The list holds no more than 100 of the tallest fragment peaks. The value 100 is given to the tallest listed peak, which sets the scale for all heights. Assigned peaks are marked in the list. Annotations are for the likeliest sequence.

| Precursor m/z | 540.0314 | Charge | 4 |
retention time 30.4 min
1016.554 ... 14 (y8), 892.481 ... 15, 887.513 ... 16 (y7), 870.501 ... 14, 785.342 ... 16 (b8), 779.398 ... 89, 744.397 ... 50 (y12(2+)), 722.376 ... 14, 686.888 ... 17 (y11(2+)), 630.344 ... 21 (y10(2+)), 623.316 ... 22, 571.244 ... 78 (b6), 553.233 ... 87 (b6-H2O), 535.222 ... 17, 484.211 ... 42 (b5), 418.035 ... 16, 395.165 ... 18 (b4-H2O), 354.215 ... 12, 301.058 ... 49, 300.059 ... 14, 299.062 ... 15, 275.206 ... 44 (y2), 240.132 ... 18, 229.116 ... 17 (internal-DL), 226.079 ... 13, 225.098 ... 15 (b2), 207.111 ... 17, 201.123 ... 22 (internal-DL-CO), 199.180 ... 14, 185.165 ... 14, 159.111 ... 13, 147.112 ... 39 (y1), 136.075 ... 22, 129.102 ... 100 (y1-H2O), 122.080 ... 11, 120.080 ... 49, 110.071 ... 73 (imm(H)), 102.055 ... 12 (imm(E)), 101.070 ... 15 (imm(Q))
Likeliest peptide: HSTSASVDLDKELEQLEKK, firm, 99%
Mods: none | Formula: C91H153N25O35 | Monoisotopic mass: 2156.0961 Da | Error: +0.2 ppm | Residues whose order the peaks leave open: H1-S2, T3-A5, D10-K11, L13-E17

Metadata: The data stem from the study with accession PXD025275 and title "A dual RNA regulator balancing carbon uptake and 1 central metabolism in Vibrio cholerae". The origin of the sample is Vibrio cholerae O1 biovar El Tor str. N16961. Anti-FLAG co-immunoprecipitation from mid-log LB cultures; SP3 cleanup, reduction, alkylation, trypsin digestion; nanoLC on Acclaim PepMap C18 (50 cm) coupled to Q Exactive Plus; Proteome Discoverer SequestHT search. Sample details: material: cell lysate immunoprecipitate; genotype: wild type with empty vector control; treatment: anti-FLAG pull-down; medium: LB; time: mid-log phase. The proteins underwent trypsin digestion. Acquisition: HCD on Q Exactive Plus.